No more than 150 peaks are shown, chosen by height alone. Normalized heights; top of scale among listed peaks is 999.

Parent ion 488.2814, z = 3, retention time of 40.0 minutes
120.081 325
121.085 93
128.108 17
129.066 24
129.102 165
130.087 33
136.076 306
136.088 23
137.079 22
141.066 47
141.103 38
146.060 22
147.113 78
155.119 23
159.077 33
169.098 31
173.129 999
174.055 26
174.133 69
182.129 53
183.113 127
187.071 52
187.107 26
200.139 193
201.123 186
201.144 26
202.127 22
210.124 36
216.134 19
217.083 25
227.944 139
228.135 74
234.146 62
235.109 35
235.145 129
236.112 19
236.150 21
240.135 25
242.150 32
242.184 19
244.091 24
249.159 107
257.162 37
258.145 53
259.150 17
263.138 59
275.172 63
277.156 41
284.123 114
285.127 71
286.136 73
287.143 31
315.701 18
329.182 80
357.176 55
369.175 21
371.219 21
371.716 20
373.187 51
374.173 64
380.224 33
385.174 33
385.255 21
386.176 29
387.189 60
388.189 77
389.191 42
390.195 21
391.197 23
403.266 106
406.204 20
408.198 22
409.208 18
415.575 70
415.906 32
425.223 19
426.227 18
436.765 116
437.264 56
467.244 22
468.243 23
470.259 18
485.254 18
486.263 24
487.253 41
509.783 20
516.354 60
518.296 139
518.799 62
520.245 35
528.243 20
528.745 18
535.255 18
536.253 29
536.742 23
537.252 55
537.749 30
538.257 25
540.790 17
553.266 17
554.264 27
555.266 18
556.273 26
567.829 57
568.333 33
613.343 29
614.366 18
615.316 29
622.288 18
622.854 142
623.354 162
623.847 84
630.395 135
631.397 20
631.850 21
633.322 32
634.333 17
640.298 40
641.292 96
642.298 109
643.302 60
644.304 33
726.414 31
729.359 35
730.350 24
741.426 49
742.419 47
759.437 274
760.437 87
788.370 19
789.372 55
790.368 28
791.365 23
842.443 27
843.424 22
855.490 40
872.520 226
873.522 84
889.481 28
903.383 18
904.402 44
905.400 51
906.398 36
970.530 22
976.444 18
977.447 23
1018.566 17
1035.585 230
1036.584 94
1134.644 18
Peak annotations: 129.10 (y1-H2O+) | 130.09 (y1-NH3+) | 136.08 (immonium Y) | 137.08 (immonium Y M+1) | 147.11 (y1+) | 173.13 (a2+) | 174.13 (a2+ M+1) | 183.11 (b2-H2O+) | 200.14 (internal QV-CO) | 201.12 (b2+) | 201.14 (internal QV-CO M+1) | 202.13 (b2+ M+1) | 228.14 (internal QV) | 235.15 (internal VY-CO) | 236.15 (internal VY-CO M+1) | 242.15 (internal LQ) | 244.09 (internal EN) | 249.16 (internal YL-CO) | 257.16 (y2-H2O+) | 258.15 (y2-NH3+) | 259.15 (y2-NH3+ M+1) | 263.14 (internal VY) | 275.17 (y2+) | 277.16 (internal YL) | 315.70 (y5++) | 329.18 (b3+) | 357.18 (internal LEN) | 371.22 (y6-H2O++) | 371.72 (y6-H2O++ M+1) | 380.22 (y6++) | 385.26 (y3-H2O+) | 391.20 (internal QVY) | 403.27 (y3+) | 436.77 (y7++) | 437.26 (y7++ M+1) | 470.26 (internal LENL) | 509.78 (y8-NH3++) | 516.35 (y4+) | 518.30 (y8++) | 518.80 (y8++ M+1) | 520.25 (internal YLEN) | 567.83 (y9++) | 568.33 (y9++ M+1) | 622.85 (y10-H2O++) | 623.35 (y10-H2O++ M+1) | 630.40 (y5+) | 631.40 (y5+ M+1) | 741.43 (y6-H2O+) | 742.42 (y6-NH3+) | 759.44 (y6+) | 760.44 (y6+ M+1) | 855.49 (y7-NH3+) | 872.52 (y7+) | 873.52 (y7+ M+1) | 1018.57 (y8-NH3+) | 1035.59 (y8+) | 1036.58 (y8+ M+1) | 1134.64 (y9+)
Leading candidate: SLQVYLENLKQK [99%]
Mods: none
Elemental formula: C66H111N17O20
Monoisotopic mass: 1461.8191 Da
Error: +2.2 ppm
Explained intensity: 60%
Bond coverage: 10 of 11
Stretches of unproven order: S1-L2

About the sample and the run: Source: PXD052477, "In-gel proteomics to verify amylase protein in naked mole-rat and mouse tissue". The study's record names Mus musculus and Heterocephalus glaber. Sample conditions: extract: in-gel tryptic digest. Proteins were subjected to digestion with trypsin. Spectra from Orbitrap Exploris 480, fragmentation method HCD.